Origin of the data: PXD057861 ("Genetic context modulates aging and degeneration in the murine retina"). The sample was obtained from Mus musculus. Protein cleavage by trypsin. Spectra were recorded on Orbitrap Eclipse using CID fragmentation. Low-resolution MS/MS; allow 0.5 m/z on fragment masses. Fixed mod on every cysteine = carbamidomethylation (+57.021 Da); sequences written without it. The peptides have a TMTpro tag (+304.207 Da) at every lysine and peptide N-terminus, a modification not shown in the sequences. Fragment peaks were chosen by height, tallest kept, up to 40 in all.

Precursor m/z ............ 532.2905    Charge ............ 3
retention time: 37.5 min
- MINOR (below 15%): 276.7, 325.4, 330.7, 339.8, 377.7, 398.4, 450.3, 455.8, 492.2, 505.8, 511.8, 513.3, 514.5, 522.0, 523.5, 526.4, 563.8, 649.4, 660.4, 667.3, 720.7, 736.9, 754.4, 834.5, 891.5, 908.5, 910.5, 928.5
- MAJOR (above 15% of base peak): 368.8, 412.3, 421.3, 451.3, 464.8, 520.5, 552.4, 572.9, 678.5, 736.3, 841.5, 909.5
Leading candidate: SQGTYSDTK (prob. 0.99)
Modified residues: only the fixed ones
Error: +0.1 ppm
Share of listed intensity explained: 75%
Bond coverage: 6 of 8
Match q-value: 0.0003
Residues whose order the peaks leave open: S1-Q2, G3-T4
Peak assignments: 451.3 y1, 552.4 y2, 276.7 y2++, 667.3 y3, 754.4 y4, 377.7 y4++, 520.5 b2, 678.5 b4, 339.8 b4++, 841.5 b5, 421.3 b5++, 928.5 b6, 464.8 b6++, 572.9 b8++, 649.4 y3-H2O, 368.8 y4-H2O++, 450.3 y5-H2O++, 660.4 b4-H2O, 330.7 b4-H2O++, 412.3 b5-H2O++, 455.8 b6-H2O++, 513.3 b7-H2O++, 563.8 b8-H2O++, 526.4 prec-H2O+++